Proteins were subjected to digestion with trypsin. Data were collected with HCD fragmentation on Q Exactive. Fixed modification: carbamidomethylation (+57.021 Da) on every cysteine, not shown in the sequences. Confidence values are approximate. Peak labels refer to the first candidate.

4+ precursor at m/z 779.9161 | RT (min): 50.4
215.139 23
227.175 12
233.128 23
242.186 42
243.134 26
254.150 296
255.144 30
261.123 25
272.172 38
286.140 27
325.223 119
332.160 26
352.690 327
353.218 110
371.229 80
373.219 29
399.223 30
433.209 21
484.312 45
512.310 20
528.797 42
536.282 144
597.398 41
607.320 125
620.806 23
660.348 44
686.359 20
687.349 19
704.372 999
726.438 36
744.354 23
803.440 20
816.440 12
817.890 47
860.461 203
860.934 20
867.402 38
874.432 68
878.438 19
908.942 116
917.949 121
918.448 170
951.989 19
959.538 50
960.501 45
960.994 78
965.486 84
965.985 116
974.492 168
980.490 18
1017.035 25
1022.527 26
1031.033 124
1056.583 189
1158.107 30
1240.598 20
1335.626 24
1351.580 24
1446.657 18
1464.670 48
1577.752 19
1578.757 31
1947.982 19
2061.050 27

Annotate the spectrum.
y6 at 704.37, y6++ at 352.69, int(PVG) at 254.15, y8 at 860.46, y10 at 1056.58, b15++ M+1 at 918.45, b16++ at 974.49, y4 at 536.28, y5 at 607.32, b17++ at 1031.03, b15++ at 917.95, b16-NH3++ at 965.99, b15-H2O++ at 908.94, b3-H2O at 353.22, b16-H2O++ at 965.49, b3 at 371.23, b14++ at 874.43, y9 at 959.54, b13++ at 817.89, b4 at 484.31, b2 at 242.19, y10++ at 528.80, b5 at 597.40, y2 at 272.17, b6 at 726.44, y2-NH3 at 255.14, y3 at 373.22, b17 at 2061.05, int(EI) at 243.13, b17-NH3++ at 1022.53, int(PAY) at 332.16, b12++ at 744.35, int(EI-CO) at 215.14, int(PAYT) at 433.21, y7 at 803.44, y6-H2O at 686.36, b16 at 1947.98, y6-NH3 at 687.35, int(IL) at 227.18

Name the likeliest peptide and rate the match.
IKEILEMDEDDRFISLIPVGVPAYTPR (99%)

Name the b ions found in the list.
b2, b3, b4, b5, b6, b12, b13, b14, b15, b16 and b17.

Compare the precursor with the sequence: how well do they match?
Taking 779.9139 as the calculated m/z, the error equals +2.9 ppm.

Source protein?
Nitroreductase (Cthe_3037, A3DJV4, Acetivibrio thermocellus), residues 172 to 198.

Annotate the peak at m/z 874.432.
Ion b14++ is the peak at m/z 874.432: the first 14 residues (IKEILEMDEDDRFI), charge 2+.